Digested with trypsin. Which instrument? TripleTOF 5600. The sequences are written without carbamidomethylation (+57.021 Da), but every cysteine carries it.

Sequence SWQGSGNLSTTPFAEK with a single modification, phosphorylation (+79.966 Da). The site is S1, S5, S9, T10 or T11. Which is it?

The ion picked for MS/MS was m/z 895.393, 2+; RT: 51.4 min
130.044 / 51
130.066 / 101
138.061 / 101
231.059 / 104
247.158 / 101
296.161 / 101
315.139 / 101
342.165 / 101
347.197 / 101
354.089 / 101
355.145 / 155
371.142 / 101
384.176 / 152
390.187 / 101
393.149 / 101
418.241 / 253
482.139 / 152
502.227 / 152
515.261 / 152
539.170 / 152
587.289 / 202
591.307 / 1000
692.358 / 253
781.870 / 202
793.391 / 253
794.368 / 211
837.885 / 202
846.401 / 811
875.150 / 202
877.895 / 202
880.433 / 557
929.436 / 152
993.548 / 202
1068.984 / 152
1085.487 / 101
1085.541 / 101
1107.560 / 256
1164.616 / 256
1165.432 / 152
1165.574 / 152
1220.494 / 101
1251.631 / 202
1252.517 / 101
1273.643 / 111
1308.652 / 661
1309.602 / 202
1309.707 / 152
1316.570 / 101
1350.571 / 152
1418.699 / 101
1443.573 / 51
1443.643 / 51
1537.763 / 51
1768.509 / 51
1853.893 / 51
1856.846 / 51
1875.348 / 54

It sits on S1: S(+79.97)WQGSGNLSTTPFAEK. Take b3 at 482.139, y12 at 1251.631 and y13 at 1308.652: this evidence fits S1 and not S5. The ions y8 at 880.433, y10 at 1107.560 and y13 at 1308.652 fit S1 and not S9. Supporting ion data: y8 at 880.433, y10 at 1107.560 and y13 at 1308.652. Fit: S1, not T10.

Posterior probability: 0.99
Peak labels:
y3 347.197
b2 354.089
b3 482.139
b4 539.170
y5 591.307
y6 692.358
precursor-H3PO4(2+) 846.401
y8 880.433
y10 1107.560
y12 1251.631
y13 1308.652
y14-H2O 1418.699
b13 1443.573